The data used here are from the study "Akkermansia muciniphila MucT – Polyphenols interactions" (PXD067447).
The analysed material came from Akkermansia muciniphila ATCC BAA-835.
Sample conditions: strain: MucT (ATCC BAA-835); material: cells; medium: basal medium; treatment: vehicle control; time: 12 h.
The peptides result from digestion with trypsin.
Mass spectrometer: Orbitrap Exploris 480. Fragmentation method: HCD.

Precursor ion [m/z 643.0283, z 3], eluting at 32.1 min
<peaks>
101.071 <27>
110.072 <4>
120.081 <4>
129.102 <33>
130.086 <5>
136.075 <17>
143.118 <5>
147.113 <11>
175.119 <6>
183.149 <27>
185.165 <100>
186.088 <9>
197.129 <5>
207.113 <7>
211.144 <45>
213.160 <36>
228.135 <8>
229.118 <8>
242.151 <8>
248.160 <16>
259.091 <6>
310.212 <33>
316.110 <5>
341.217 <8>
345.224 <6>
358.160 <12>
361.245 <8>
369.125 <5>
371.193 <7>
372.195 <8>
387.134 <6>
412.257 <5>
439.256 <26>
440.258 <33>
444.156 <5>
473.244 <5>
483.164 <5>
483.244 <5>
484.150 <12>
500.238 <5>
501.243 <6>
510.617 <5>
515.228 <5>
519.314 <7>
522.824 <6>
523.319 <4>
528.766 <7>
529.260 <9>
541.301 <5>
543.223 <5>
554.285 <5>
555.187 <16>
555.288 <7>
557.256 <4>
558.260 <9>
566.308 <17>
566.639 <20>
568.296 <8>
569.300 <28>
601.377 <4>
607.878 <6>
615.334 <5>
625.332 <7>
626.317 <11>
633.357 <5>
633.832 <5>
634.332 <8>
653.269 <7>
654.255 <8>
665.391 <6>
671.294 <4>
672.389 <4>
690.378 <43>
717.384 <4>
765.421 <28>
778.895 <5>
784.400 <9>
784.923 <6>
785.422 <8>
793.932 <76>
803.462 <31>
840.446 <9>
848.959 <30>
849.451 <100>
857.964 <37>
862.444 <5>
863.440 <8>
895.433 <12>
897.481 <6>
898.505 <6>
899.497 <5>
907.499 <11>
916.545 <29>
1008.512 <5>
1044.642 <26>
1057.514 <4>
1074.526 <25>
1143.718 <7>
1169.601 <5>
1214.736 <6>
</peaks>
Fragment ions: 147.113 (y1) | 248.160 (y2) | 361.245 (y3) | 519.314 (y5) | 633.357 (y6) | 690.378 (y7) | 803.462 (y8) | 916.545 (y9) | 1044.642 (y10) | 522.824 (y10^2) | 1143.718 (y11) | 1214.736 (y12) | 607.878 (y12^2) | 665.391 (y13^2) | 765.421 (y15^2) | 793.932 (y16^2) | 857.964 (y17^2) | 907.499 (y18^2) | 213.160 (b2) | 341.217 (b3) | 129.102 (y1-H2O) | 130.086 (y1-NH3) | 784.923 (y16-H2O^2) | 785.422 (y16-NH3^2) | 848.959 (y17-H2O^2) | 849.451 (y17-NH3^2) | 185.165 (a2) | 186.088 (internal QG) | 228.135 (internal VQ) | 387.134 (internal PCDA) | 101.071 (imm. Q)
Proposed peptide: LVQGPCDAVKLLGNGTLTK
Probability: 99%
Elemental formula: C84H147N23O26S | Calculated mass: 1926.0608 Da | Mass error: +1.2 ppm | Explained intensity: 53% | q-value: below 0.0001 | Organism: Akkermansia muciniphila | Observed mass: 1926.063 Da | Residues whose order the peaks leave open: P5-C6, G15-T16